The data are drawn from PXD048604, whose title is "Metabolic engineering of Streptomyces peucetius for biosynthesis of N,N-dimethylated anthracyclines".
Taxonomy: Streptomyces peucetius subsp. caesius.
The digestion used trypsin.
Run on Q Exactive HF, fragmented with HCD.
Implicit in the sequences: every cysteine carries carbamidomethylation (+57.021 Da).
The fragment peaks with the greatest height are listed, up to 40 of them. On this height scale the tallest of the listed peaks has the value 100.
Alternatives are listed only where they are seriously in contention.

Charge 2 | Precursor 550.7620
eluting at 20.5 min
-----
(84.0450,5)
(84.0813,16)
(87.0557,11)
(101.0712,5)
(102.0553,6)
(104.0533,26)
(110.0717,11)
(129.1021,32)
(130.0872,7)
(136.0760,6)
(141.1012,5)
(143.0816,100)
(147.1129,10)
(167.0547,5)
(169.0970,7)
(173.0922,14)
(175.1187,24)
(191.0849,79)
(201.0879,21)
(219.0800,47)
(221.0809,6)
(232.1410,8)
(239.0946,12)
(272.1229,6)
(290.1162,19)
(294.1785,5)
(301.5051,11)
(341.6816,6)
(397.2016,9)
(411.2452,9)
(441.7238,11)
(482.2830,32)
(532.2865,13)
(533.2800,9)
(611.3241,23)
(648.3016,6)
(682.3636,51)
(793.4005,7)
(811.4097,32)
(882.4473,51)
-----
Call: SMAEAEAHVR (prob. 99%)
Elemental formula: C44H73N15O16S; Precursor error: +1.3 ppm; Share of listed intensity explained: 64%; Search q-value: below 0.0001; Measured neutral mass: 1099.509 Da; Order not fixed by the main ion series: S1-M2, H8-V9
Annotated peaks: 84.0450 = imm(E-H2O) | 102.0553 = imm(E) | 104.0533 = imm(M) | 110.0717 = imm(H) | 173.0922 = AE-CO internal | 175.1187 = y1 | 191.0849 = a2 | 201.0879 = AE internal | 219.0800 = b2 | 272.1229 = AEA internal | 290.1162 = b3 | 341.6816 = y6(2+) | 397.2016 = y7-H2O(2+) | 411.2452 = y3 | 441.7238 = y8(2+) | 482.2830 = y4 | 611.3241 = y5 | 682.3636 = y6 | 793.4005 = y7-H2O | 811.4097 = y7 | 882.4473 = y8